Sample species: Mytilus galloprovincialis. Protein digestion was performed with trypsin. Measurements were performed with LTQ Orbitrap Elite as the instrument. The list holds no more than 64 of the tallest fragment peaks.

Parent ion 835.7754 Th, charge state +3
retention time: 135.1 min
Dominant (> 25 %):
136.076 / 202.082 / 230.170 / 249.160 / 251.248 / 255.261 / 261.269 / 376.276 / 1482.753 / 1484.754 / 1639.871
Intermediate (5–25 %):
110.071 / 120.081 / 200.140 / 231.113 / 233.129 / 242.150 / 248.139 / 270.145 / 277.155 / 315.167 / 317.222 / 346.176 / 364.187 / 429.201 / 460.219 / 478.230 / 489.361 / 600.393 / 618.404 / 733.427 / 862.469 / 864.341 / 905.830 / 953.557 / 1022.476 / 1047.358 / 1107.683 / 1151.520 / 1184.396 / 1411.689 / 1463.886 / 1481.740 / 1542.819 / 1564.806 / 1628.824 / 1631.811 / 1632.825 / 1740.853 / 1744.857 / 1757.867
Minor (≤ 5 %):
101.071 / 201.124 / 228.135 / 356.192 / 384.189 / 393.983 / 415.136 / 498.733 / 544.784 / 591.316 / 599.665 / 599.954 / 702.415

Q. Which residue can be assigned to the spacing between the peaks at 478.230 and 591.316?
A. Gap: 113.086 | Match: leucine or isoleucine (L/I) | Residue mass: 113.084

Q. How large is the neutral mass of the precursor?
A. Using (m/z − 1.00728) × 3, the mass is 2504.304 Da.

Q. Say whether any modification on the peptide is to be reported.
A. The answer is yes: carbamidomethylation on C10, a TMT 6/10/11-plex tag on K11 and a TMT 6/10/11-plex tag on K16.

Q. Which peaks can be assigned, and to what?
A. y1 +K[TMT6plex] 376.276, y2 +I 489.361, y3 +E 618.404, y4 +D 733.427, y5 +E 862.469, y8 +YC[Carbamidomethyl]K[TMT6plex] 1542.819, y9 +P 1639.871, b2 +YL 277.155, b3 +S 364.187, b4 +N 478.230, b5 +I 591.316, y3-18 600.393, b3-18 346.176, b4-18 460.219, a2 249.160, int(LSN) 315.167, int(NIQ) 356.192, int(PYC[Carbamidomethyl]K[TMT6plex]ED) 1022.476, Q immonium 101.071, F immonium 120.081, Y immonium 136.076, whole tag 230.170

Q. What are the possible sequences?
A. YLSNIQFPYC[Carbamidomethyl]K[TMT6plex]EDEIK[TMT6plex] [high, 99%]